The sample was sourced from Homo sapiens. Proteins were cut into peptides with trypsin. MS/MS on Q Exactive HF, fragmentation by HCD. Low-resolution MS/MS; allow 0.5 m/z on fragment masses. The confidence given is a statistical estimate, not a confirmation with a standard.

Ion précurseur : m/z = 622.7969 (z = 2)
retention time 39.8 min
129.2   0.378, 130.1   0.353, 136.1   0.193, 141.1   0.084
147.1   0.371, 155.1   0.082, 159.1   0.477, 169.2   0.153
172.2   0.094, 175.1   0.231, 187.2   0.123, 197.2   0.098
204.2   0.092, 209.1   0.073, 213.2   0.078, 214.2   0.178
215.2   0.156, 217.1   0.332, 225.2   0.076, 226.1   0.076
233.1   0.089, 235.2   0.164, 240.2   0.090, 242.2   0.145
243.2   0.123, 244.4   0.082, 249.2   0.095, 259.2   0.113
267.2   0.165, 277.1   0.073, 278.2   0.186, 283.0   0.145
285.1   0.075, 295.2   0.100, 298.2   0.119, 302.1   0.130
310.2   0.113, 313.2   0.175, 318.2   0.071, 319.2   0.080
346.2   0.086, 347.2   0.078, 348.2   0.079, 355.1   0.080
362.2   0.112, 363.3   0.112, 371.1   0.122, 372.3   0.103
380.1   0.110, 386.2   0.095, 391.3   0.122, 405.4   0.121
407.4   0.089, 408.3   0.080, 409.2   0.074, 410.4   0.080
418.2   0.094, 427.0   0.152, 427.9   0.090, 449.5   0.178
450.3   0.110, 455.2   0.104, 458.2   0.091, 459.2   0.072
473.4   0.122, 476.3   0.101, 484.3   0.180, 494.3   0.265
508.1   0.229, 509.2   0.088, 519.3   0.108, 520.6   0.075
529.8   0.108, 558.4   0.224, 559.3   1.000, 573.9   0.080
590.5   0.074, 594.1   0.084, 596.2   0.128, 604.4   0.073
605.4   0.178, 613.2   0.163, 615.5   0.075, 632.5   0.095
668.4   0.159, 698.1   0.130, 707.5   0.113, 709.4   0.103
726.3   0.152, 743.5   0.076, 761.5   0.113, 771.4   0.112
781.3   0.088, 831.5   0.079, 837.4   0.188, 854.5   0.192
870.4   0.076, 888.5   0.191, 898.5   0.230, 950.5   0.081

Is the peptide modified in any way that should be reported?
Yep: carbamidomethylation on C2.

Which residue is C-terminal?
The residue is lysine (K).

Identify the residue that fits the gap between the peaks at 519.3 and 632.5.
The gap comes to 113.2. The residue that fits is leucine or isoleucine (L/I), residue mass 113.1.

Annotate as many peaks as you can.
147.1 = y1; 278.2 = y2; 391.3 = y3; 519.3 = y4; 632.5 = y5; 761.5 = y6; 898.5 = y7; 484.3 = b3; 613.2 = b4; 726.3 = b5; 854.5 = b6; 129.2 = y1-H2O; 615.5 = y5-NH3; 743.5 = y6-H2O; 837.4 = b6-NH3; 950.5 = b7-NH3; 319.2 = a2

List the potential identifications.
{"WC(cam)HEIQIMK": "99%"}

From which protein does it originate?
Inhibitor of nuclear factor kappa-B kinase subunit alpha (CHUK, O15111), residues 58 to 66.